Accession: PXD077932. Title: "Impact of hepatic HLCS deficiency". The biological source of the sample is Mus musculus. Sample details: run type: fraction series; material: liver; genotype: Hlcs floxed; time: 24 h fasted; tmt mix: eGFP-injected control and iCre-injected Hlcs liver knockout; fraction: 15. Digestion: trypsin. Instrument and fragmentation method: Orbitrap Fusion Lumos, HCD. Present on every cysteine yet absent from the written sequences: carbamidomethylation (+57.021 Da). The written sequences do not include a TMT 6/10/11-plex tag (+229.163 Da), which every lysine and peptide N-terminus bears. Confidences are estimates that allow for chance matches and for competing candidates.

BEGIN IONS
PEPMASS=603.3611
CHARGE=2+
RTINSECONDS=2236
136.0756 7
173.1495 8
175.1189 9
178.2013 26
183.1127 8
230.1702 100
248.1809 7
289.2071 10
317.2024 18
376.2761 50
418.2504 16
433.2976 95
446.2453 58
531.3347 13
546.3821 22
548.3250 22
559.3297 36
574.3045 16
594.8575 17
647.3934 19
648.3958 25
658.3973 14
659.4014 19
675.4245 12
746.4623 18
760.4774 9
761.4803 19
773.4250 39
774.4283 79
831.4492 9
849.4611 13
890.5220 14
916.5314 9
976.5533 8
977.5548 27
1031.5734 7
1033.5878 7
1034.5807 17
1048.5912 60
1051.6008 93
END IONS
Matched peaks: whole tag = 230.1702; a_1 = 289.2071; b_1 = 317.2024; y_1 = 376.2761; a_2 = 418.2504; y_2 = 433.2976; b_2 = 446.2453; a_3 = 531.3347; y_3 = 548.3250; b_3 = 559.3297; y_4 = 647.3934; b_4 = 658.3973; y_5 = 760.4774; b_5 = 773.4250
Proposed sequence: SEIVDGK
Conf.: very high, 99%
Modified residues: only the fixed ones | Molecular formula: C47[13C]8H94N10[15N]2O17 | Calculated mass: 1204.7069 Da | Precursor error: +0.6 ppm | Share of listed intensity explained: 47% | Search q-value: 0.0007 | Protein: Beta-mannosidase (Manba, Q8K2I4) | Location: 642-648 | Species: Mus musculus | Measured neutral mass: 1204.708 Da